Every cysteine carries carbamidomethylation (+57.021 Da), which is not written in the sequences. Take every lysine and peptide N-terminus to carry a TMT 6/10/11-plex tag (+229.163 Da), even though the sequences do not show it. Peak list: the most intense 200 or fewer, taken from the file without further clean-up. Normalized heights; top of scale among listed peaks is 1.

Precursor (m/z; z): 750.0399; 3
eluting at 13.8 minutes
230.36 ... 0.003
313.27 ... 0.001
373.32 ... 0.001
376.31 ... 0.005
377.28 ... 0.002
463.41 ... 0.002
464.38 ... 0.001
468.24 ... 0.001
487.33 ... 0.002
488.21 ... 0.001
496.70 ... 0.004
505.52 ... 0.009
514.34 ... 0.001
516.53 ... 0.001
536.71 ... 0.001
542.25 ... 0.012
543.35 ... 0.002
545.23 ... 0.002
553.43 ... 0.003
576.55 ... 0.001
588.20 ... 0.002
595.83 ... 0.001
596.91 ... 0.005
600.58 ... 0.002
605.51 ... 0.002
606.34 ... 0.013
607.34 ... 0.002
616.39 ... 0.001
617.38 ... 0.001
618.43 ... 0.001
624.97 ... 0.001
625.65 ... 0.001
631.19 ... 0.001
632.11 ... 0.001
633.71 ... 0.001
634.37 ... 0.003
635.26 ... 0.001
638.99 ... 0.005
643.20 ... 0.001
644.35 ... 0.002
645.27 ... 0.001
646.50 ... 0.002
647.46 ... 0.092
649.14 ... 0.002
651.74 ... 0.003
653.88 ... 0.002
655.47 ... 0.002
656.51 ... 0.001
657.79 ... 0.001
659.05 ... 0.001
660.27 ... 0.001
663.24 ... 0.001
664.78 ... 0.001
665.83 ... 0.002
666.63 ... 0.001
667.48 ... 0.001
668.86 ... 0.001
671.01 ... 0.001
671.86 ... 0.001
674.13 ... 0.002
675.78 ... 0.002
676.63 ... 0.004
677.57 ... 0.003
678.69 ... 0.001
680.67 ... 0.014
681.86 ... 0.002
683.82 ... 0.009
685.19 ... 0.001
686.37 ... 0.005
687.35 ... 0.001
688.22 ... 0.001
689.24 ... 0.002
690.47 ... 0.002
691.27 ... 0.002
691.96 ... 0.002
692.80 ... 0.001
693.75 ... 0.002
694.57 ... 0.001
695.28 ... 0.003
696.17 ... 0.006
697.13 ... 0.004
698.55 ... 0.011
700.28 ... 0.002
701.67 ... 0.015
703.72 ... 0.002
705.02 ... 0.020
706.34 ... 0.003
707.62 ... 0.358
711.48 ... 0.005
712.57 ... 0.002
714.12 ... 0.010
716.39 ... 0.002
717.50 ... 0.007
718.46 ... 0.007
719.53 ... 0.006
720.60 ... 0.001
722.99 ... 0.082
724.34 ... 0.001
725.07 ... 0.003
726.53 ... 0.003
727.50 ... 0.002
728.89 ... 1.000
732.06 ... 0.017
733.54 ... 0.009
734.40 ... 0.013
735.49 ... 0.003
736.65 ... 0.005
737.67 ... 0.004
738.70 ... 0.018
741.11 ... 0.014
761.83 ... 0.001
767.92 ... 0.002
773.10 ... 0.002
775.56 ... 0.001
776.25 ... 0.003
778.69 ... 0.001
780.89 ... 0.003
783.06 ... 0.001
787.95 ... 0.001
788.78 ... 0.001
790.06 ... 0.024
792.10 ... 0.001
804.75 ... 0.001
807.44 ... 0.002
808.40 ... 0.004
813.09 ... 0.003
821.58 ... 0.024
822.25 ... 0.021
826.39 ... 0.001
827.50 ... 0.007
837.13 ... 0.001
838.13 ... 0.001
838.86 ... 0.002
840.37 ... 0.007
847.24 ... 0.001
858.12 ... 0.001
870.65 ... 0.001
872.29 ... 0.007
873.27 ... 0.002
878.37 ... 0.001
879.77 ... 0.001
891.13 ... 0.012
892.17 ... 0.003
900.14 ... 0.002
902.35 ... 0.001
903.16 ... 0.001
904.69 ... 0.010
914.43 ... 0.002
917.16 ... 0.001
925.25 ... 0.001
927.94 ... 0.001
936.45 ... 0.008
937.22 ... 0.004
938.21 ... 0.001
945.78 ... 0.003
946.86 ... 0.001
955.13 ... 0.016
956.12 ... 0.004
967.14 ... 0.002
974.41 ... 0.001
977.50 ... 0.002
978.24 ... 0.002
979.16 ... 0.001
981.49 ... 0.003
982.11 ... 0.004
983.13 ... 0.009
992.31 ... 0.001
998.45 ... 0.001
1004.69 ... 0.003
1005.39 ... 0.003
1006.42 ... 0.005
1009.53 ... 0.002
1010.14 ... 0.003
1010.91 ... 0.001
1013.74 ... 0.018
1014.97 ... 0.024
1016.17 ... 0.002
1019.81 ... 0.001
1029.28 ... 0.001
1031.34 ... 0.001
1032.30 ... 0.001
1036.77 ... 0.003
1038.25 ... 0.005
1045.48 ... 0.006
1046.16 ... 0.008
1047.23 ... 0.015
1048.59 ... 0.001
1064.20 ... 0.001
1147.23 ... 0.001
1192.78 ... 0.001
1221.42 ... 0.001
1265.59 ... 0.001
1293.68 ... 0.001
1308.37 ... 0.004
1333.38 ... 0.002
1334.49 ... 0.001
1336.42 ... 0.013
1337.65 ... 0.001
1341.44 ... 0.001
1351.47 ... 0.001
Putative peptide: M[+15.9949]NDSM[+15.9949]DTSNKEEK, 90%
Precursor error: +0.5 ppm; Explained intensity: 4%; Bond coverage: 1 of 12; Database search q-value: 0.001; Protein: Retinoblastoma-associated protein (RB1, P06400); Order taken from the database: M1-D6, T7-K13
Peak assignments: 647.46 y7²⁺

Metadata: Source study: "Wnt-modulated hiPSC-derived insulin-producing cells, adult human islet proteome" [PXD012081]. Species sampled: Homo sapiens. The protease used was trypsin. The measurements used Orbitrap Fusion as the mass spectrometer and CID for fragmentation. Low-resolution MS/MS; allow 0.5 m/z on fragment masses.